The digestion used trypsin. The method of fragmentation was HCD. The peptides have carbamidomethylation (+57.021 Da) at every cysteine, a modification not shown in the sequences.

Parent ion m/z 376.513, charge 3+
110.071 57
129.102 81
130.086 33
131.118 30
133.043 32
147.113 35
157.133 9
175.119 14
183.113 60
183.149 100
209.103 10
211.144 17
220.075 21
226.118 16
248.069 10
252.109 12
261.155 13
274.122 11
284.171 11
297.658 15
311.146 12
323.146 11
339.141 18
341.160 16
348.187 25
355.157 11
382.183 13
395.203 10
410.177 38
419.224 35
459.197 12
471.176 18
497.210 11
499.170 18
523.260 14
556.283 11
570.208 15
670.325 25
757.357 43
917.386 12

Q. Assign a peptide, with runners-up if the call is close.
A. PLCSGGHASNK, confident

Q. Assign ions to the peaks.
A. 147.113 (y1), 261.155 (y2), 348.187 (y3), 419.224 (y4), 556.283 (y5), 670.325 (y7), 757.357 (y8), 917.386 (y9), 459.197 (y9++), 211.144 (b2), 355.157 (b7++), 129.102 (y1-H2O), 130.086 (y1-NH3), 183.149 (a2), 209.103 (int(HA)), 220.075 (int(CS-CO)), 248.069 (int(CS)), 252.109 (int(GGH)), 274.122 (int(LC)), 323.146 (int(GGHA)), 339.141 (int(SGGH)), 410.177 (int(HASN)), 110.071 (immonium H), 133.043 (immonium C(cam))